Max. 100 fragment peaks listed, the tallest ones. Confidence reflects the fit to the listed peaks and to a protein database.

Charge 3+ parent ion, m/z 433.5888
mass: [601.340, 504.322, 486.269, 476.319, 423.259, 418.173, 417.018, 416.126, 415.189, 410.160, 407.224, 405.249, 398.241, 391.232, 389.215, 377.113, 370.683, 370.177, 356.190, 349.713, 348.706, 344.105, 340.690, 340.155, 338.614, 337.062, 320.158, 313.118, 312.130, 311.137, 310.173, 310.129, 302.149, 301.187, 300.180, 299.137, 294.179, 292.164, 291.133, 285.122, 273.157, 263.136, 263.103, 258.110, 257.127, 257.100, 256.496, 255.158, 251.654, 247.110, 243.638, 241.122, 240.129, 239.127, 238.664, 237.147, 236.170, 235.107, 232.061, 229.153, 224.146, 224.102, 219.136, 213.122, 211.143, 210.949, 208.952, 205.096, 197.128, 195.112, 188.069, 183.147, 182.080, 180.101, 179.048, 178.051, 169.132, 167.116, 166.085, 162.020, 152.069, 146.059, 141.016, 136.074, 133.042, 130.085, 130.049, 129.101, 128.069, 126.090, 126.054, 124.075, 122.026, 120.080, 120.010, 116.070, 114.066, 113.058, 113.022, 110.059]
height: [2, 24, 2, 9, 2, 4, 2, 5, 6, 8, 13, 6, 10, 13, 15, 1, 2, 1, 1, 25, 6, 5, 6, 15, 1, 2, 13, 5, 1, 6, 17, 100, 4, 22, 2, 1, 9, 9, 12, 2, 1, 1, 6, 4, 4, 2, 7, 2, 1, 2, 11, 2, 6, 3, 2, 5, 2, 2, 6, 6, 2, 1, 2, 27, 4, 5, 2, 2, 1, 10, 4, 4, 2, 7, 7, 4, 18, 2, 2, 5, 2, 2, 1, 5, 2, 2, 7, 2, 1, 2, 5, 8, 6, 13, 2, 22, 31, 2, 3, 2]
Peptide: PPVPIPPPPPPPP [0.98]
Modified residues: none
Monoisotopic mass: 1297.7434 Da
Explained intensity: 25%
Source protein: YLP motif-containing protein 1 (YLPM1, P49750)
Organism: Homo sapiens
Order not shown by the fragments: none
Annotated peaks: 213.12 (y2), 504.32 (b5), 116.07 (y1), 310.17 (y3), 389.22 (y4-H2O), 391.23 (b4), 407.22 (y4), 195.11 (b2), 292.16 (y3-H2O), 476.32 (a5), 294.18 (b3), 167.12 (a2), 601.34 (y6)

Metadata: The sample was sourced from Homo sapiens. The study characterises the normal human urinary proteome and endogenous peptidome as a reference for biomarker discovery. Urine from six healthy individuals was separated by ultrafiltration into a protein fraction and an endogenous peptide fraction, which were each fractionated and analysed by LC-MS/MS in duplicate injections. Recorded for this sample: material: urine; clinical group: healthy; extract: endogenous peptide fraction (ultrafiltrate); fraction: fraction 3-5; method: LC-MS/MS, Q Exactive. The fragments were produced by HCD.